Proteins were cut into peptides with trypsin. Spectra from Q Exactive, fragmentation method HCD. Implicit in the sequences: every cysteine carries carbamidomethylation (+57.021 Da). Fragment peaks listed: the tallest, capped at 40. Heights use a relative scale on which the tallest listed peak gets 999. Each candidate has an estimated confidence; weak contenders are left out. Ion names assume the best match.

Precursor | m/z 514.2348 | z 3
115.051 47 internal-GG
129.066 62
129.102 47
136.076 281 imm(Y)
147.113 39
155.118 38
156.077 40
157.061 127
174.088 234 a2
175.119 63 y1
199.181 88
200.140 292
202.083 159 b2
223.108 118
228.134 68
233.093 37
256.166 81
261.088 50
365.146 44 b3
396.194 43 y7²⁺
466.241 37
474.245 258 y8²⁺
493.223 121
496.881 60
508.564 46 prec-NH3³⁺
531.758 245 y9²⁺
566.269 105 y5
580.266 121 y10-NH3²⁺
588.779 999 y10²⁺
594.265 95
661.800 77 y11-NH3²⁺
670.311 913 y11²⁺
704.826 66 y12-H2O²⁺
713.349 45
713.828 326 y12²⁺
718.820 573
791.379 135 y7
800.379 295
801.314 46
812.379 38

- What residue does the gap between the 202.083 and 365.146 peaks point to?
  Delta = 163.063; match: tyrosine (Y) (residue mass 163.063).

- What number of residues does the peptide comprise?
  The peptide has 13 residues.

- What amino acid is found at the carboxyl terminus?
  It is arginine (R).

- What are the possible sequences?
  NSYNDRPQGGNYR
Confidence in the match: 99%

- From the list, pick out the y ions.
  y1, y5, y7, y8, y9, y10, y11 and y12.

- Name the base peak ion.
  The ion observed at m/z 588.779 is y10²⁺. It represents the last 10 residues (NDRPQGGNYR), charge 2+.